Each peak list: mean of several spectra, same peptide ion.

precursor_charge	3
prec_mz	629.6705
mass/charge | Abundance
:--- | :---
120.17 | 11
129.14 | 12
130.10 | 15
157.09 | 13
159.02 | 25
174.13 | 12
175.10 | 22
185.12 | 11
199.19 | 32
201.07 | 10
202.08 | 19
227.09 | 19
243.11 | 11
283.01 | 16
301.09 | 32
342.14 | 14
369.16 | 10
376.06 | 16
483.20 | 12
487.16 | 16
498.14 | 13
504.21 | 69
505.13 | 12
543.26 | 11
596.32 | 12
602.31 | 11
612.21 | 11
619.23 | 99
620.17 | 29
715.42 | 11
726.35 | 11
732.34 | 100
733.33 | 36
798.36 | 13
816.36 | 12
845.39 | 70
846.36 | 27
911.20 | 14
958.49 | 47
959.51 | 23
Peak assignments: {"y1 +R": 175.10, "y3 +SN": 376.06, "y4 +Q": 504.21, "y5 +D": 619.23, "y6 +I": 732.34, "y7 +L": 845.39, "y8 +L": 958.49, "b2 +NS": 202.08, "b3 +V": 301.09, "b5 +LE": 543.26, "b7 +WS": 816.36, "y1-H2O": 157.09, "y4-NH3": 487.16, "y5-NH3": 602.31, "b3-H2O": 283.01, "b7-H2O": 798.36, "a2": 174.13, "Imm-W": 159.02, "y4+i": 505.13, "y5+i": 620.17, "y6+i": 733.33, "y7+i": 846.36, "y8+i": 959.51}
Proposed peptide: NSVLEWSILLIDQSNR
Estimated probability: 99%
Monoisotopic mass: 1885.9898 Da
Explained intensity: 76%
Order not shown by the fragments: N1-S2, L4-E5, W6-S7, S14-N15

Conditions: The sample material stems from Zea mays. The fragments were produced by HCD. Expect fragment mass errors of up to 0.5 m/z.